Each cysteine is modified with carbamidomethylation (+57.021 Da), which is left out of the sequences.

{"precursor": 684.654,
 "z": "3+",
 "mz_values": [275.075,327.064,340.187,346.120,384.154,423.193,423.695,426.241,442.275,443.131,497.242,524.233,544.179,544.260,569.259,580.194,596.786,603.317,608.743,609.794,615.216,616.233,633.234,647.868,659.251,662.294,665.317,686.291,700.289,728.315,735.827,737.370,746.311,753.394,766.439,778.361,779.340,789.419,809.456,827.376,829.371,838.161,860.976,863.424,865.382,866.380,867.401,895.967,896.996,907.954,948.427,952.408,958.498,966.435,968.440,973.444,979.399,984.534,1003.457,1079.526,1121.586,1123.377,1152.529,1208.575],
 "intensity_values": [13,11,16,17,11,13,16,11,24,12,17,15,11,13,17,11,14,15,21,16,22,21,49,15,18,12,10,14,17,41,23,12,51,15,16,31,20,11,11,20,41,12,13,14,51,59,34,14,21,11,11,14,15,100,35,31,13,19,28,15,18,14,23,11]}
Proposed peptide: ACNDATLVQITSNMDSVGR
Assignment confidence: 90%
Modifications: only the fixed ones | Calculated monoisotopic mass: 2050.9412 Da | Explained intensity: 34% | Bond coverage: 7 of 18 | Source protein: Guanine nucleotide-binding protein subunit beta-4 (GNB4, Q9HAV0) | Position in protein: 24-42 | Measured neutral mass: 2050.940 Da
Peak assignments:
- 346.120: b3
- 443.131: b4-H2O
- 615.216: b6-H2O
- 633.234: b6
- 728.315: b7-H2O
- 746.311: b7
- 778.361: y7
- 827.376: b8-H2O
- 865.382: y8
- 948.427: y9-H2O
- 966.435: y9
- 973.444: b9
- 1079.526: y10

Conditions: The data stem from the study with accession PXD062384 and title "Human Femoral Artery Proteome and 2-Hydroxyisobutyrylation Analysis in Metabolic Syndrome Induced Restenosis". The sample comes from Homo sapiens. The proteins had been digested by trypsin. Spectra from timsTOF Pro. Charge deconvolution was applied to those fragments whose charge was readable.